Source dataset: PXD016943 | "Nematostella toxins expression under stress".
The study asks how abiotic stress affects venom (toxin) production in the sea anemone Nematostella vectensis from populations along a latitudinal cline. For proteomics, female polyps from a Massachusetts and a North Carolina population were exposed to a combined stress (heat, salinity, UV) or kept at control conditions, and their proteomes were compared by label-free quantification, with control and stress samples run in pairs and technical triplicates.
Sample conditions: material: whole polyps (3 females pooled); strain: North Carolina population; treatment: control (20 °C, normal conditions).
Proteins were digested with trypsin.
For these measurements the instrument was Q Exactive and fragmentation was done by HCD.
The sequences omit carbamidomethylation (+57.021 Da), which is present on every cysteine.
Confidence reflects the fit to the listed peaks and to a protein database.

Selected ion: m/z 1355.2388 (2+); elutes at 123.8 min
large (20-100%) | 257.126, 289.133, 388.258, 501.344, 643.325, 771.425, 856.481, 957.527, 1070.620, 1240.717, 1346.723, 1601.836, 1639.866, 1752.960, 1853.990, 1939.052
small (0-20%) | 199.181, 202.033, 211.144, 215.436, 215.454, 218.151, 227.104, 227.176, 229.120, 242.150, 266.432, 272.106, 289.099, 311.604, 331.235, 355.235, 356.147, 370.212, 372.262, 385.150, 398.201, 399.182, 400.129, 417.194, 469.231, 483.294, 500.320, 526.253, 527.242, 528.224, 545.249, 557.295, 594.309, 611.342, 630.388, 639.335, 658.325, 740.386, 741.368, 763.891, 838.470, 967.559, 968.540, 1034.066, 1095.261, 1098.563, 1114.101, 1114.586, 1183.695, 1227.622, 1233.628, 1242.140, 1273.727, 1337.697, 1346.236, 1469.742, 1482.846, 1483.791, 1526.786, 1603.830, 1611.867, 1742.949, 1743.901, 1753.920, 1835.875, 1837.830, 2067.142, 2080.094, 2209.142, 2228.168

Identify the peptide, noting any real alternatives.
ILQQCKPVMEELGILTPEELGLAK
P(correct): 0.99

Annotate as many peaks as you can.
856.481 y8, 1939.052 y18, 388.258 y4, 957.527 y9, 1070.620 y10, 1853.990 b16, 643.325 b5, 771.425 b6, 501.344 y5, 1639.866 b14, 1752.960 b15, 257.126 internal-QQ, 289.133 internal-CK, 1240.717 y12, 1346.723 p-NH3++, 1742.949 y16, 355.235 b3, 483.294 b4, 417.194 internal-QCK, 1611.867 y15, 1526.786 b13, 356.147 internal-PEE, 1098.563 b9, 218.151 y2, 1482.846 y14, 1469.742 b12, 1242.140 y22++, 289.099 internal-QC, 1346.236 p-H2O++, 1227.622 b10, 1233.628 y22-NH3++, 639.335 internal-PEELGL, 469.231 internal-PEEL, 526.253 internal-PEELG, 545.249 internal-QQCK, 2080.094 b18, 1183.695 y11, 763.891 b13++, 331.235 y3, 1034.066 y19++, 227.104 internal-PE, 2209.142 b19, 2067.142 y19, 370.212 internal-LQQ, 630.388 y6, 227.176 b2, 199.181 a2, 838.470 y8-H2O, 242.150 internal-LQ, 1114.101 y20++

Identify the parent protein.
Cytochrome c oxidase subunit 5A, mitochondrial (NEMVEDRAFT_v1g175253, A7SX99), residues 87 to 110.

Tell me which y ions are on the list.
y2, y3, y4, y5, y6, y8, y9, y10, y11, y12, y14, y15, y16, y18, y19, y20 and y22.

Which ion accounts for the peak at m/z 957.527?
The ion at m/z 957.527 is y9, corresponding to the last 9 residues (TPEELGLAK), charge 1+.